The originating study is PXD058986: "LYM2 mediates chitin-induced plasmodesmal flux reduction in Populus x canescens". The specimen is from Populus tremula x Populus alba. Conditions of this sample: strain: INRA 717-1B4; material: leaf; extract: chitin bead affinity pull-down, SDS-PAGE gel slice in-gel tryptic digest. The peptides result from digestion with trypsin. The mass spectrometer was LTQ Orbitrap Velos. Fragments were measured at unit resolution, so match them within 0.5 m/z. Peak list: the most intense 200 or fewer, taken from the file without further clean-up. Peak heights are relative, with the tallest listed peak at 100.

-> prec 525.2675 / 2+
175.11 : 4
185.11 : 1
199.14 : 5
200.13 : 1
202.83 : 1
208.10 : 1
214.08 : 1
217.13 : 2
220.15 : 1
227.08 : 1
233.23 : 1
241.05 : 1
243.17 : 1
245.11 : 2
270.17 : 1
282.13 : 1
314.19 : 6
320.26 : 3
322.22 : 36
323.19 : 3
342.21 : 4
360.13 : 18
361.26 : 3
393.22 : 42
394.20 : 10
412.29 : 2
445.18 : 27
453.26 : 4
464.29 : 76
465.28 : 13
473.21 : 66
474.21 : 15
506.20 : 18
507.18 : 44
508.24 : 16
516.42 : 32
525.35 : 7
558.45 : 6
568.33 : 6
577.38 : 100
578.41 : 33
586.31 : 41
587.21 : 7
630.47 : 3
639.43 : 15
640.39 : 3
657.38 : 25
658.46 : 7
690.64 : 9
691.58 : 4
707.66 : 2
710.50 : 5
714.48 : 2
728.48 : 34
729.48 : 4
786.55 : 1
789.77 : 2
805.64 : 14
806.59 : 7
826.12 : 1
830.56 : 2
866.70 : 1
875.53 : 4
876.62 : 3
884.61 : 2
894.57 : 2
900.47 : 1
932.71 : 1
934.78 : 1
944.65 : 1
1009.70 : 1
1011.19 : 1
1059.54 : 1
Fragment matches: {"175.11": "y1 +R", "322.22": "y2 +F", "393.22": "y3 +A", "464.29": "y4 +A", "577.38": "y5 +L", "690.64": "y6 +I", "805.64": "y7 +D", "245.11": "b2 +[+27.9949]-DT", "360.13": "b3 +D", "473.21": "b4 +I", "586.31": "b5 +L", "657.38": "b6 +A", "728.48": "b7 +A", "875.53": "b8 +F", "342.21": "b3-H2O", "568.33": "b5-H2O", "639.43": "b6-H2O", "710.50": "b7-H2O", "217.13": "a2", "445.18": "a4", "516.42": "parent-H2O 2+", "361.26": "b3 13C", "394.20": "y3 13C", "465.28": "y4 13C", "474.21": "b4 13C", "578.41": "y5 13C", "587.21": "b5 13C", "640.39": "b6-H2O 13C", "658.46": "b6 13C", "691.58": "y6 13C", "729.48": "b7 13C", "806.59": "y7 13C", "876.62": "b8 13C"}
First choice: [+27.9949]-DTDILAAFR (80%); alternatively DT[+27.9949]DILAAFR (5%)